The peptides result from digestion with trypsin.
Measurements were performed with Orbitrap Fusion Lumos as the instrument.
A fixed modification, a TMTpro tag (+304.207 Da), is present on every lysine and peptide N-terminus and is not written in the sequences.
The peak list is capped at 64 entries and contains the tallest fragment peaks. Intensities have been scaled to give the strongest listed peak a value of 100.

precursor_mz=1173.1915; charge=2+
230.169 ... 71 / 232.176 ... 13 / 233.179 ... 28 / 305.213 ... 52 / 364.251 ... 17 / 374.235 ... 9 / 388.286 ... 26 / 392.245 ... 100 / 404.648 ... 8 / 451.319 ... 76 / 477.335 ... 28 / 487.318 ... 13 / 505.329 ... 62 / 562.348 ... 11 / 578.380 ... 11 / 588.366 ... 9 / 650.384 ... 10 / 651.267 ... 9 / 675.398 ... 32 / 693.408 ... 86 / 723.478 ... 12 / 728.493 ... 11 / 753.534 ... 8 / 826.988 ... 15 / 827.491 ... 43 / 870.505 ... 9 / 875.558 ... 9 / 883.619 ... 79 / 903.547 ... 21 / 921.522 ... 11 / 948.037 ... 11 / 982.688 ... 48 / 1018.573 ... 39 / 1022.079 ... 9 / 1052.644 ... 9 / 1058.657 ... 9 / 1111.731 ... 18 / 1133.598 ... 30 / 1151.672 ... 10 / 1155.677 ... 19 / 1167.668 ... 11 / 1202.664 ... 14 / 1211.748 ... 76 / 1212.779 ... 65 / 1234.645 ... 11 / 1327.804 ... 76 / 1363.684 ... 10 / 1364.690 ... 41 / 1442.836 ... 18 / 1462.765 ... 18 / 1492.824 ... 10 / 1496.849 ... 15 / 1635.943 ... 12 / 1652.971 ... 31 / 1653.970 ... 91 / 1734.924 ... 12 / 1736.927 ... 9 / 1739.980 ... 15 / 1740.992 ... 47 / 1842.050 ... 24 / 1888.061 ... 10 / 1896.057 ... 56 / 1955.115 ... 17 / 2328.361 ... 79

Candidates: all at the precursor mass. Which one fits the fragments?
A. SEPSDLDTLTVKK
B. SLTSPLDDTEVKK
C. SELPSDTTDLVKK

The answer is SLTSPLDDTEVKK, option B.

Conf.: high
Peak labels: 451.32 [y(1)]; 883.62 [y(2)]; 982.69 [y(3)]; 1111.73 [y(4)]; 1212.78 [y(5)]; 1327.80 [y(6)]; 1442.84 [y(7)]; 1652.97 [y(9)]; 826.99 [y(9)^2+]; 870.51 [y(10)^2+]; 392.25 [b(1)]; 505.33 [b(2)]; 693.41 [b(4)]; 903.55 [b(6)]; 1018.57 [b(7)]; 1133.60 [b(8)]; 1234.65 [b(9)]; 1363.68 [b(10)]; 1462.77 [b(11)]; 948.04 [b(12)^2+]; 1635.94 [y(9)-NH3]; 487.32 [b(2)-H2O]; 588.37 [b(3)-H2O]; 675.40 [b(4)-H2O]; 364.25 [a(1)]; 477.34 [a(2)]; 578.38 [a(3)]; 305.21 [whole tag]